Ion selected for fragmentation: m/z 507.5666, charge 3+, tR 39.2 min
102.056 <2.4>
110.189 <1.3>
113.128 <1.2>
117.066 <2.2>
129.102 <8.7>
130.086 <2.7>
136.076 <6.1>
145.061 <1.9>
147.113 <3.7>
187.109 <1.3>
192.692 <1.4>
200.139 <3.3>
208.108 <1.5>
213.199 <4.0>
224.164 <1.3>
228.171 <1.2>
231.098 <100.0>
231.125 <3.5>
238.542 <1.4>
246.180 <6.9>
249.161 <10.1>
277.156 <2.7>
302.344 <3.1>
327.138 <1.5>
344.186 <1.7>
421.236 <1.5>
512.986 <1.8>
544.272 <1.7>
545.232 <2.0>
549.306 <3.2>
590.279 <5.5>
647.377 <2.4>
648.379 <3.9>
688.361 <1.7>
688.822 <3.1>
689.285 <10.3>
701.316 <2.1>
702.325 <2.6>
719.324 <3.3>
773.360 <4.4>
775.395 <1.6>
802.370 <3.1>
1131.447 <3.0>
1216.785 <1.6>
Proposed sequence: GSSARDDIEGS(fo)GDVK (confidence 35%) or something unlisted (confidence 65%)
Peak identities:
* 689.285 = b7
* 129.102 = y1-H2O
* 246.180 = y2
* 590.279 = y6
* 147.113 = y1
* 719.324 = y7
* 802.370 = b8
* 688.822 = y13++
* 130.086 = y1-NH3
* 102.056 = imm E
* 117.066 = a2
* 701.316 = y7-H2O
* 145.061 = b2
* 344.186 = y3-NH3
* 228.171 = y2-H2O

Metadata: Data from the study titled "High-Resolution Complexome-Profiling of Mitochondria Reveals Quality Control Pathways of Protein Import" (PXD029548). Sample species: Saccharomyces cerevisiae. Complexome profiling of yeast mitochondria: digitonin-solubilised mitochondrial protein assemblies were separated by blue native gel electrophoresis, the gel lane was cryo-sliced into 0.3 mm slices and each slice was analysed by quantitative LC-MS to build abundance-mass profiles for the mitochondrial proteome. The profiles were used to find assemblies and quality-control factors at the protein import gate. Conditions of this sample: material: isolated mitochondria; extract: digitonin-solubilised protein complexes, blue native gel slice; fraction: gel slice 113. Proteins were cut into peptides with trypsin. Data acquired on Orbitrap Exploris 480.